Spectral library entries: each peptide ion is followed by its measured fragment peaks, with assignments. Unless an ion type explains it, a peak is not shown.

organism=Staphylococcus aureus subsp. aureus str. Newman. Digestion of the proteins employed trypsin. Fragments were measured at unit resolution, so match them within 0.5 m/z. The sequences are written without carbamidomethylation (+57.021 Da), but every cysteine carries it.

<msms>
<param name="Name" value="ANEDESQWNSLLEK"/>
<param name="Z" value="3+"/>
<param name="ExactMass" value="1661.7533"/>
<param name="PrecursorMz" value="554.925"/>
<Mz>276.2 378.9 389.3 445.3 481.1 509.5 589.4 617.4 703.5 730.6 774.5 889.6 890.7 943.4</Mz>
<intensity>20 20 21 74 60 61 48 29 100 44 70 75 31 6</intensity>
<ann>"y2" "b7-H2O²⁺" "y3" "y7²⁺" "b8²⁺" "y8²⁺" "y5" "y10²⁺" "y6" "y12-H2O²⁺" "b7" "y7" "y7 13C" "b8-NH3"</ann>
</msms>
Estimated confidence: 99%

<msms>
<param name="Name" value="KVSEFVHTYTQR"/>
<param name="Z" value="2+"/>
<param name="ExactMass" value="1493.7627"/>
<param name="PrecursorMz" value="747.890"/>
<Mz>303.2 404.2 426.3 526.5 563.5 668.4 684.1 739.2 805.5 806.5 827.6 904.7 905.6 928.6 1051.8 1052.7 1091.6 1180.8 1249.8 1267.8 1268.8 1320.8</Mz>
<intensity>6 9 4 13 8 37 39 100 58 32 22 31 17 9 21 16 6 8 5 21 14 5</intensity>
<ann>"y2" "y3" "b4-H2O" "y8²⁺" "a5" "y5" "y11²⁺" "precursor-H2O²⁺" "y6" "y6 13C" "b7" "y7" "y7 13C" "b8" "y8" "y8 13C" "b9" "y9" "y10-H2O" "y10" "y10 13C" "b11"</ann>
</msms>
Estimated confidence: 99%